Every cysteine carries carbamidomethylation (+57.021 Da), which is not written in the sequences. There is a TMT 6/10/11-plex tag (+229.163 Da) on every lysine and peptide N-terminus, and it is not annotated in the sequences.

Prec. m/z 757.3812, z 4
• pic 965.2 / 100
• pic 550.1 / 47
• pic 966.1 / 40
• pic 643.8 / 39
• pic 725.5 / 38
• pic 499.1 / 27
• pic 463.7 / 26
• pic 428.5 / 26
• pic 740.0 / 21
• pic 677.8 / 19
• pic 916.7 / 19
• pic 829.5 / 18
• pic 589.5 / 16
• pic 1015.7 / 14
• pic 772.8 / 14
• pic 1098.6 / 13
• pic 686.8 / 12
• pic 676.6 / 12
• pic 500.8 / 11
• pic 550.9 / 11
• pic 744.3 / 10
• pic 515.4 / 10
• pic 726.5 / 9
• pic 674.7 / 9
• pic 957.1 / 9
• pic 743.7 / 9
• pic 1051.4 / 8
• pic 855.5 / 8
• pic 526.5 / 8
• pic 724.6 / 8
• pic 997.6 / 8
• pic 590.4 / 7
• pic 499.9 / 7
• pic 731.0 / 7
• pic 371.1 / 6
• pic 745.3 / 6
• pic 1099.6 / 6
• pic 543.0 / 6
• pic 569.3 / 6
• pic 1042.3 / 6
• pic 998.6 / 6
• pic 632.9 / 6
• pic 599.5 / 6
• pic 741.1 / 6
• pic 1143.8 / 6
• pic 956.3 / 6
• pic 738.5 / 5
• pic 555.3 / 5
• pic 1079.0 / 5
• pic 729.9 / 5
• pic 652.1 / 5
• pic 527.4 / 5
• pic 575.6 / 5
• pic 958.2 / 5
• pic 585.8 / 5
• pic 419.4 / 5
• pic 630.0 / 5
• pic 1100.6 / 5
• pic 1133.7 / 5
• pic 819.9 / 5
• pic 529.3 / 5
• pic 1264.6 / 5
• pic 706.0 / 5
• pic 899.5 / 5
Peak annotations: y22^2 = 965.2, b11^2 = 550.1, y22^3 = 643.8, y21^2 = 916.7, y19^2 = 829.5, y23^2 = 1015.7, y17^2 = 772.8, b11 = 1098.6, y14^2 = 686.8, y8^2 = 500.8, y16^2 = 744.3, y17^3 = 515.4, b23^2 = 957.1, y24^2 = 1051.4, b10 = 997.6, b11 13C = 1099.6, b4 = 569.3, b10 13C = 998.6, y27^2 = 1143.8, b13-H2O = 1264.6
Top candidate: AGPNTAGGAATPSSGGGGGGGGSGGGAGGERPK (confidence 90%)
Intensity explained: 45%
Cleavages seen: 12 of 32
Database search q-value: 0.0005
From protein: Kinesin-like protein KIF3C (KIF3C, O14782)
Residues: 256-288
Taxon: Homo sapiens
Order taken from the database: A1-N4, T5-A6, G7-A9, G20-S23, G26-K33

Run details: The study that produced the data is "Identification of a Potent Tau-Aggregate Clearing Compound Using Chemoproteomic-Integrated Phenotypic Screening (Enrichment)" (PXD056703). Sample species: Homo sapiens. Sample conditions: strain: SH-SY5Y; material: cell lysate; extract: streptavidin enrichment of probe-labelled proteins. Digestion of the proteins employed trypsin. Spectra were recorded on Orbitrap Fusion Lumos using CID fragmentation. Fragment masses are of low resolution, good to about 0.5 m/z.